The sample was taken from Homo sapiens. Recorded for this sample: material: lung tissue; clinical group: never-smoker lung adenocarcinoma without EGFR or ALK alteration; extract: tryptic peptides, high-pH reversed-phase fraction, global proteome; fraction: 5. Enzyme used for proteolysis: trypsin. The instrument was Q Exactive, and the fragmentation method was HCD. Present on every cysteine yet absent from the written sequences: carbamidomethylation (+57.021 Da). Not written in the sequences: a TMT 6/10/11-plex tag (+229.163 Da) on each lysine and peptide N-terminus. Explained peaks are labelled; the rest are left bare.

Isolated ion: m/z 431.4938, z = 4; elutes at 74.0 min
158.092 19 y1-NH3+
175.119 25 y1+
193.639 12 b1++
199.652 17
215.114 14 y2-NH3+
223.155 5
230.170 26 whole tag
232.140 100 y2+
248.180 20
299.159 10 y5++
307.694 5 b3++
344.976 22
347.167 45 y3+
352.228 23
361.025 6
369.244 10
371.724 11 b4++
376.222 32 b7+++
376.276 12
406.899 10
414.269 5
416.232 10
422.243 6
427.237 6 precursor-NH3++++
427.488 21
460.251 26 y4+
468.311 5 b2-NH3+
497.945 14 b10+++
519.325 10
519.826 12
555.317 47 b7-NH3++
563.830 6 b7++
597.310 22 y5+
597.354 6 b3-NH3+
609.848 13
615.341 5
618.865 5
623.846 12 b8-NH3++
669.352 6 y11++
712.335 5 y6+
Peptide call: RVEQIRDHIN[+0.9840]GR 99%
Precursor error: -1.6 ppm
Intensity explained: 68%
Bond coverage: 9 of 11
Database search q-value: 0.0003
From protein: Laminin subunit beta-3 (LAMB3, Q13751)
Precursor neutral mass: 1721.946 Da